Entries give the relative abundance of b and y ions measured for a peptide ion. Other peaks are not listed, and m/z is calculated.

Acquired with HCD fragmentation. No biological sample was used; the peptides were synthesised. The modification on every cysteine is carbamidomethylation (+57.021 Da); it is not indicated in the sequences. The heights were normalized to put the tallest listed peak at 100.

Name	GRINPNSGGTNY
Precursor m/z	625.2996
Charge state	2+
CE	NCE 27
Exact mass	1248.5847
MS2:
m=182.081 h=24 = y(1), m=214.130 h=6 = b(2), m=296.124 h=41 = y(2), m=326.680 h=2 = b(6)++
m=327.214 h=8 = b(3), m=397.172 h=8 = y(3), m=398.707 h=2 = b(8)++, m=427.217 h=10 = b(9)++
m=441.257 h=100 = b(4), m=454.193 h=3 = y(4), m=477.741 h=15 = b(10)++, m=511.215 h=8 = y(5)
m=534.763 h=23 = b(11)++, m=538.310 h=4 = b(5), m=598.247 h=11 = y(6), m=652.353 h=38 = b(6)
m=739.385 h=38 = b(7), m=796.406 h=29 = b(8), m=809.342 h=41 = y(8), m=853.427 h=33 = b(9)
m=923.385 h=3 = y(9), m=954.475 h=74 = b(10), m=1068.518 h=33 = b(11)

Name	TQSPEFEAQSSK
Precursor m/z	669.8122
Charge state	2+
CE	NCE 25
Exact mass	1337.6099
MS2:
m=147.113 h=1 = y(1), m=230.114 h=100 = b(2), m=234.145 h=2 = y(2), m=317.146 h=48 = b(3)
m=321.177 h=6 = y(3), m=449.235 h=3 = y(4), m=511.743 h=20 = y(9)++, m=520.273 h=7 = y(5)
m=543.241 h=1 = b(5), m=555.259 h=31 = y(10)++, m=619.288 h=2 = y(11)++, m=649.315 h=7 = y(6)
m=690.309 h=1 = b(6), m=796.384 h=8 = y(7), m=925.426 h=4 = y(8), m=1022.479 h=67 = y(9)
m=1109.511 h=74 = y(10)

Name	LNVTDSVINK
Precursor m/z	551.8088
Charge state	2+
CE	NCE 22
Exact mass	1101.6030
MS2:
m=147.113 h=5 = y(1), m=228.134 h=100 = b(2), m=261.156 h=14 = y(2), m=327.203 h=37 = b(3)
m=374.240 h=8 = y(3), m=428.250 h=9 = b(4), m=438.245 h=7 = y(8)++, m=473.308 h=3 = y(4)
m=495.267 h=6 = y(9)++, m=560.340 h=11 = y(5), m=630.309 h=1 = b(6), m=675.367 h=38 = y(6)
m=729.378 h=3 = b(7), m=776.415 h=98 = y(7), m=842.462 h=3 = b(8), m=875.483 h=85 = y(8)
m=956.505 h=2 = b(9), m=989.526 h=16 = y(9)